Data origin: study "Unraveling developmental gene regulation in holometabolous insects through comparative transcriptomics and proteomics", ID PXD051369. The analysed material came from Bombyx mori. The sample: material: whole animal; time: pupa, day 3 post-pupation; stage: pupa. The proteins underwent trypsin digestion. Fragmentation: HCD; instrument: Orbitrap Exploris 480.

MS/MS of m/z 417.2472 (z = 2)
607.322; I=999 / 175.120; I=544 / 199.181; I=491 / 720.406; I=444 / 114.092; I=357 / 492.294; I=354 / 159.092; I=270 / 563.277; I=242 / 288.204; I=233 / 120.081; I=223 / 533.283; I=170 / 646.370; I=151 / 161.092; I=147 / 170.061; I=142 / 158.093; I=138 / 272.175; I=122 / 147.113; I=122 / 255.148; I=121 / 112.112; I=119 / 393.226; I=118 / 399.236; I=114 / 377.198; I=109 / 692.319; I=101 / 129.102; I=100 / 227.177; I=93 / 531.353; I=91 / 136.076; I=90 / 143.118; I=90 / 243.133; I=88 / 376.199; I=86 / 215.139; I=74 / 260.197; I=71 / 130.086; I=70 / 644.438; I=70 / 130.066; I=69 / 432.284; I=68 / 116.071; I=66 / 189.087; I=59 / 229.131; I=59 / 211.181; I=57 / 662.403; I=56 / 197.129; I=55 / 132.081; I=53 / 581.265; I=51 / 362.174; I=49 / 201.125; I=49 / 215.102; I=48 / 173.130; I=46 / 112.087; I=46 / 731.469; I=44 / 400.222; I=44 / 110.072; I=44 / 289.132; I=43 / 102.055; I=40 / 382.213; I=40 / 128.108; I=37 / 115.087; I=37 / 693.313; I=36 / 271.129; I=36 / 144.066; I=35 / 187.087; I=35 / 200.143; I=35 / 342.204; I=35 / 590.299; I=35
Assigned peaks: 607.32: y5, 175.12: y1, 199.18: a2, 720.41: y6, 492.29: y4, 120.08: immonium F, 158.09: y1-NH3, 393.23: y3, 227.18: b2, 376.20: y3-NH3, 229.13: y2-NH3, 362.17: internal DVF, 215.10: internal DV, 112.09: immonium R-NH3, 342.20: b3, 590.30: y5-NH3
Peptide matches:
- ILDVFAR - uncertain, 50%
- LLDVFAR - uncertain, 50%
The sequence fits with Ile and with Leu.
Neutral mass: 832.480 Da